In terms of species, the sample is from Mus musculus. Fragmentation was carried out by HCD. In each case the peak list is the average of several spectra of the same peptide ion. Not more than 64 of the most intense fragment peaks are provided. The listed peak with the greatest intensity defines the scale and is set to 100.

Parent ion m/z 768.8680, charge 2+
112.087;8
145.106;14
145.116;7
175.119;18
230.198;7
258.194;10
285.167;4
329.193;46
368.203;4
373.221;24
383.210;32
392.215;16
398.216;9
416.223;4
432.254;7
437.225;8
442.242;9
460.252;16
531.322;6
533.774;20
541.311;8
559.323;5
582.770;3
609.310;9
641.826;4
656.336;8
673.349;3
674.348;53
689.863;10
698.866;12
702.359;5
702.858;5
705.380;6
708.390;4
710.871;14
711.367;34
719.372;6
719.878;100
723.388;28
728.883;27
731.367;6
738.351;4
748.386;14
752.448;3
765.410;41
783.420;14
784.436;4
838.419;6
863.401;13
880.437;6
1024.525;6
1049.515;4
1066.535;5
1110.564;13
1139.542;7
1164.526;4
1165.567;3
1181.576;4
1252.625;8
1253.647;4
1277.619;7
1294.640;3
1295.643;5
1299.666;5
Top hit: (+144.10)-LDSVDGPGRS(+79.97)PGR (firm)
Elemental formula: C57[13C]3H102N20[15N]O24P; Theoretical neutral mass: 1535.7215 Da; Matched intensity: 64%; Backbone bonds with an ion: 8 of 12; Protein match: Tensin-3 (Tns3, Q5SSZ5); Residues: 743-755; Organism: Mus musculus; Stretches of unproven order: P7-S10, P11-G12
Peak assignments: 175.119 y1; 329.193 y3; 863.401 y8; 1164.526 y11; 582.770 y11^2; 258.194 b1; 373.221 b2; 460.252 b3; 559.323 b4; 674.348 b5; 731.367 b6; 398.216 y4-98; 708.390 y7-98; 765.410 y8-98; 383.210 y8-98^2; 880.437 y9-98; 1066.535 y11-98; 533.774 y11-98^2; 1181.576 y12-98; 442.242 b3-18; 541.311 b4-18; 656.336 b5-18; 1024.525 b9-17; 1110.564 b10-98; 230.198 a1; 432.254 a3; 531.322 a4; 719.878 precursor-98^2; 368.203 int(GPGR); 112.087 R-17 immonium; 145.106 whole tag